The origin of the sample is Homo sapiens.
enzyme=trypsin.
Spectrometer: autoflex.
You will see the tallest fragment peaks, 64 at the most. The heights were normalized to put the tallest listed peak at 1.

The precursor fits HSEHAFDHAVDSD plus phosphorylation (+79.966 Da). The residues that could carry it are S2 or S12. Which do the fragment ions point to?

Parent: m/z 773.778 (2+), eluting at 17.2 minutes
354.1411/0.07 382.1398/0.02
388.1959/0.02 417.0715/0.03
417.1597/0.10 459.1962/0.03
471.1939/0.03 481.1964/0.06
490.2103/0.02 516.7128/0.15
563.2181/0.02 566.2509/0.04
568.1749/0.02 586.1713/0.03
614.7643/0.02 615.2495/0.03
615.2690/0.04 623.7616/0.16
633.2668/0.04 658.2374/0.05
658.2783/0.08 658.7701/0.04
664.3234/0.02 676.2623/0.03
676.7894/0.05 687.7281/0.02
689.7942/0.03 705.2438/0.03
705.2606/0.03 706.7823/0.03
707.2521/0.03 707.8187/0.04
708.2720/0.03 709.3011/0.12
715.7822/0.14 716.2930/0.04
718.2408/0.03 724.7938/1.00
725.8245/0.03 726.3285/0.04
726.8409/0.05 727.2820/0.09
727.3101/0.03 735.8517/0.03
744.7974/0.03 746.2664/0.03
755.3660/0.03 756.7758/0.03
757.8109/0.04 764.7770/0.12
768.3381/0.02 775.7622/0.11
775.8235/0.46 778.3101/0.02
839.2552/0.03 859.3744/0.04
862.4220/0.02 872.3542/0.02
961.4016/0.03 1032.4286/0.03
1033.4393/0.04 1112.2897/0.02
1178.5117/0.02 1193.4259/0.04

b9^2 at 516.7128, b11^2 at 623.7616 and b6 at 709.3011 will fit S12 but will not fit S2. Position of the modification: S12. Written out: HSEHAFDHAVDS(ph)D.

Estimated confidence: 0.99
Ions assigned: 724.7938 -> p-H3PO4^2; 623.7616 -> b11^2; 516.7128 -> b9^2; 764.7770 -> p-H2O^2; 709.3011 -> b6; 417.1597 -> y4-H3PO4; 658.2783 -> b12-H3PO4^2; 354.1411 -> b3; 481.1964 -> b8^2; 566.2509 -> b10^2; 1193.4259 -> y10; 1033.4393 -> b9 13C; 615.2690 -> b11-H2O^2 13C; 586.1713 -> y5; 1032.4286 -> b9; 471.1939 -> HAFD internal; 707.2521 -> b12^2; 961.4016 -> b8; 705.2606 -> y12^2; 614.7643 -> b11-H2O^2; 568.1749 -> y5-H2O